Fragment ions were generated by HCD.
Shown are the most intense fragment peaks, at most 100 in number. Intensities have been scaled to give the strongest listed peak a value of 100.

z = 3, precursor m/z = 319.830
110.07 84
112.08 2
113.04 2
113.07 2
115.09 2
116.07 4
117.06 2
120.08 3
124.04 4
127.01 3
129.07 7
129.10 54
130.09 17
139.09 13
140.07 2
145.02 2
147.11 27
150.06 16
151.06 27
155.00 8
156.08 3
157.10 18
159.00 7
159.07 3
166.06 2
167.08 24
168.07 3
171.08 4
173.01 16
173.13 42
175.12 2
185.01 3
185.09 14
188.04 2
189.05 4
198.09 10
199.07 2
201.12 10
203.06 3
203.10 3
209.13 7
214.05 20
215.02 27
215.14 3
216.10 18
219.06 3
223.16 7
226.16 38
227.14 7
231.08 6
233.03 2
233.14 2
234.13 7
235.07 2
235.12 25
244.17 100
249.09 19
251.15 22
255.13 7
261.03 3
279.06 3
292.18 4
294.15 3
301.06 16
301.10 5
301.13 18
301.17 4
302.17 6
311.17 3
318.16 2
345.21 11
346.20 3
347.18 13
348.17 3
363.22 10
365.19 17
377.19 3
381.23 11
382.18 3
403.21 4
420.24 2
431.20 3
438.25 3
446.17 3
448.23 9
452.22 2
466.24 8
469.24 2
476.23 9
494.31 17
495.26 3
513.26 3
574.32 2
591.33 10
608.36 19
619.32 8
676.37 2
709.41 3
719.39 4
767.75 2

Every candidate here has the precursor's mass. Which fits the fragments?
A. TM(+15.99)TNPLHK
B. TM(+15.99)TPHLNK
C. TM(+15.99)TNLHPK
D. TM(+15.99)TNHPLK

TM(+15.99)TNLHPK, labeled C.

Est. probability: 0.90
Peaks accounted for: [(110.07, "H immonium"), (129.10, "y1-H2O"), (130.09, "y1-NH3"), (147.11, "y1"), (185.09, "b2-CH4SO"), (226.16, "y2-H2O"), (227.14, "y2-NH3"), (231.08, "b2-H2O"), (244.17, "y2"), (249.09, "b2"), (346.20, "y6-H2O++"), (363.22, "y3-H2O"), (365.19, "int. NLH"), (381.23, "y3"), (446.17, "b4-H2O"), (466.24, "int. TNLH"), (494.31, "y4"), (591.33, "y5-NH3"), (608.36, "y5"), (709.41, "y6")]